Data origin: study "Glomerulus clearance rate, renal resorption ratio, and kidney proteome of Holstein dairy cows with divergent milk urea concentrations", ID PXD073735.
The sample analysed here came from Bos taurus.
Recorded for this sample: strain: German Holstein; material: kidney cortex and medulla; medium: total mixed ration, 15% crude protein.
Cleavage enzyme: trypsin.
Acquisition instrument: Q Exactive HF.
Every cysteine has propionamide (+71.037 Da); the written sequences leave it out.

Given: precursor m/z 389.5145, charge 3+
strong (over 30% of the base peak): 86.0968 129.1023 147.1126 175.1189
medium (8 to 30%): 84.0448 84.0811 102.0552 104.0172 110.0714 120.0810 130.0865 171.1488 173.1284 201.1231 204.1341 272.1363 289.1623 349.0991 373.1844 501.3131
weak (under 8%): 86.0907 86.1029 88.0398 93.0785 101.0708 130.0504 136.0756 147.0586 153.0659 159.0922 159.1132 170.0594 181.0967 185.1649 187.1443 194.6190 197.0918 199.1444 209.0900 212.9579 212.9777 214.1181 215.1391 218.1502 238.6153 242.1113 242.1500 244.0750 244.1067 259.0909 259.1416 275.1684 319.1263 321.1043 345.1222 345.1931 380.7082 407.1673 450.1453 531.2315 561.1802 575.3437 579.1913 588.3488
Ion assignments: y1 +R = 175.1189, y2 +N = 289.1623, y3++ +V = 194.6190, y4 +L = 501.3131, y5 +S = 588.3488, b2 +CC = 349.0991, b3 +T = 450.1453, b4 +E = 579.1913, y2-NH3 = 272.1363, b4-H2O = 561.1802, a1 = 147.0586, a2 = 321.1043, imm(E-H2O) = 84.0448, imm(L/I) = 86.0968, imm(E) = 102.0552
Proposed peptide: CCTESLVNR (confident, 99%)
Mods: only the fixed ones
Formula: C45H79N15O17S2
Intensity explained: 39%
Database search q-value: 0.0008
Precursor neutral mass: 1165.522 Da
Residues whose order the peaks leave open: none